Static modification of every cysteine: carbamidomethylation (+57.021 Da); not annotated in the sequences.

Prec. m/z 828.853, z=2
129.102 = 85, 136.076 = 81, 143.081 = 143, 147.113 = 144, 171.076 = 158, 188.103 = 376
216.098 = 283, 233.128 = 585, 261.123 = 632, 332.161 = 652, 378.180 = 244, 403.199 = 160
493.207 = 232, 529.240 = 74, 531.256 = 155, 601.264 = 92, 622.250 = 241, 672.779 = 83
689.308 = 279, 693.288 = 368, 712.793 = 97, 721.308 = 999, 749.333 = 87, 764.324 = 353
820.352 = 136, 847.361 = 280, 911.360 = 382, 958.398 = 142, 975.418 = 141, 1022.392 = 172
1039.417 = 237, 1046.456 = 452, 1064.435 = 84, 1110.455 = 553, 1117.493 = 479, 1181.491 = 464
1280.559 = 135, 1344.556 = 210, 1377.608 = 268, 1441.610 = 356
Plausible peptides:
- NTPYAAQM(+15.99)AAEDCAK 0.99
Modifications: oxidation on M8
Calculated monoisotopic mass: 1655.6920 Da
Matched intensity: 95%
Bond coverage: 12 of 14
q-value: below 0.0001
Organism: Prevotella intermedia
Precursor neutral mass: 1655.691 Da
Residues the ladder does not order: N1-T2, C13-A14
Peaks accounted for: 147.113 [y1], 378.180 [y3], 493.207 [y4], 622.250 [y5], 693.288 [y6], 764.324 [y7], 911.360 [y8], 1039.417 [y9], 1110.455 [y10], 1181.491 [y11], 1344.556 [y12], 672.779 [y12^2+], 1441.610 [y13], 721.308 [y13^2+], 216.098 [b2], 129.102 [y1-H2O], 847.361 [y8-CH4SO], 975.418 [y9-CH4SO], 1022.392 [y9-NH3], 1046.456 [y10-CH4SO], 1117.493 [y11-CH4SO], 1280.559 [y12-CH4SO], 1377.608 [y13-CH4SO], 689.308 [y13-CH4SO^2+], 712.793 [y13-NH3^2+], 529.240 [b5-H2O], 601.264 [b6-NH3], 188.103 [a2], 143.081 [int(AA)], 233.128 [int(PY-CO)], 261.123 [int(PY)], 332.161 [int(PYA)], 403.199 [int(PYAA)], 531.256 [int(PYAAQ)], 136.076 [Y immonium]

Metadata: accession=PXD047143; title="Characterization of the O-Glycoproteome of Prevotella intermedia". This one is from Prevotella intermedia ATCC 25611 = DSM 20706. Proteins were proteolysed with trypsin. Source instrument: Orbitrap Fusion Lumos.